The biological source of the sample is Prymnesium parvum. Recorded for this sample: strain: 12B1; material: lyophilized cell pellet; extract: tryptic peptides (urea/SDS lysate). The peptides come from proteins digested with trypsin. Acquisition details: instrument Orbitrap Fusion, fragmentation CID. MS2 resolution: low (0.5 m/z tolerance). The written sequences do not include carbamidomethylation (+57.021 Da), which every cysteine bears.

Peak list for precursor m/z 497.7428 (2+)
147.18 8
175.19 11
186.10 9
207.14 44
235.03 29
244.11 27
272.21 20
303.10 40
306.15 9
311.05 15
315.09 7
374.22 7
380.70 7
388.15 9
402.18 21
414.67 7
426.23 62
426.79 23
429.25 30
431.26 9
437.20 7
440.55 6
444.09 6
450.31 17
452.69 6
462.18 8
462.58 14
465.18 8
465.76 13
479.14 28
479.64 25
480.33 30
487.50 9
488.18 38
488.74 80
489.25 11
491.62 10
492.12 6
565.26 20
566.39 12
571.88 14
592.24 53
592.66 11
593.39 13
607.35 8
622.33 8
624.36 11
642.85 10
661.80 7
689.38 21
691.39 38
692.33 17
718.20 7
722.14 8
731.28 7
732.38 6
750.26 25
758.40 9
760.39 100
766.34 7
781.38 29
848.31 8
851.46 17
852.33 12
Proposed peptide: AACVYGGAPK with an M+1 precursor (prob. 0.90)
Chemical formula: C43H68N12O13S; Theoretical neutral mass: 992.4750 Da; Cleavages seen: 8 of 9; Stretches of unproven order: none
Ions assigned: [(147.18, "y1"), (244.11, "y2"), (315.09, "y3"), (429.25, "y5"), (592.24, "y6"), (691.39, "y7"), (851.46, "y8"), (426.23, "y8 2+"), (303.10, "b3"), (402.18, "b4"), (565.26, "b5"), (622.33, "b6"), (750.26, "b8"), (374.22, "a4"), (488.18, "parent-H2O 2+"), (692.33, "y7 M+1")]